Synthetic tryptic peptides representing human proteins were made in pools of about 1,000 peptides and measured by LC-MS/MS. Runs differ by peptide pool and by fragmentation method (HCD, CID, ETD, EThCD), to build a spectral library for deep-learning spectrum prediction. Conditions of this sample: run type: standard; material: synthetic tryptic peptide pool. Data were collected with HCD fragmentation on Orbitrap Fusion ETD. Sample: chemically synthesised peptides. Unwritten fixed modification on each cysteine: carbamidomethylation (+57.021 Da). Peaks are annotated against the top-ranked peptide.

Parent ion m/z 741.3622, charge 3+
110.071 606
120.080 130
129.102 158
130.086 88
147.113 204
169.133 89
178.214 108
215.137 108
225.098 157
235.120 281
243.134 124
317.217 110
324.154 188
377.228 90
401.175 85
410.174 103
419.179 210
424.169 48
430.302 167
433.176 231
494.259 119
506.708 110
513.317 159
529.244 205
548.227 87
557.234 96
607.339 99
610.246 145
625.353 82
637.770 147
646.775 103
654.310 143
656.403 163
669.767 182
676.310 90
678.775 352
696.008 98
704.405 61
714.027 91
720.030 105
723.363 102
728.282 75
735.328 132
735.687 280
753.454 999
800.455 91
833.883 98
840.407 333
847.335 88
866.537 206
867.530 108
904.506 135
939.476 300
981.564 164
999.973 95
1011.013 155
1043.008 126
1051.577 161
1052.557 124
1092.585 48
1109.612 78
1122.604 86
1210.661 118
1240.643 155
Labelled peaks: 147.113 -> y(1) +K, 317.217 -> y(3) +GI, 430.302 -> y(4) +L, 656.403 -> y(6) +PE, 753.454 -> y(7) +P, 377.228 -> y(7)(2+), 866.537 -> y(8) +L, 981.564 -> y(9) +D, 1109.612 -> y(10) +Q, 1210.661 -> y(11) +T, 1043.008 -> y(18)(2+), 235.120 -> b(2) +HP, 728.282 -> b(6), 433.176 -> b(7)(2+) +H, 506.708 -> b(8)(2+) +F, 557.234 -> b(9)(2+) +T, 678.775 -> b(11)(2+) +QD, 735.328 -> b(12)(2+) +L, 129.102 -> y(1)-18, 130.086 -> y(1)-17, 1092.585 -> y(10)-17, 1011.013 -> y(18)-64(2+), 847.335 -> b(7)-18, 424.169 -> b(7)-18(2+), 548.227 -> b(9)-18(2+), 669.767 -> b(11)-18(2+), 720.030 -> p-64(3+), 735.687 -> p-17(3+), 215.137 -> int. EL-28, 225.098 -> int. SH, 243.134 -> int. EL, 324.154 -> int. PPE, 494.259 -> int. PPELG, 607.339 -> int. PPELGI, 110.071 -> H immonium, 120.080 -> F immonium, 867.530 -> y(8) M+1
Putative IDs:
1. HPVM(ox)CSHFTQDLPPELGIK - 99%
PTMs: oxidation on M4; Formula: C98H152N26O29S2; Precursor error: -0.6 ppm; Explained intensity: 65%; Measured neutral mass: 2221.065 Da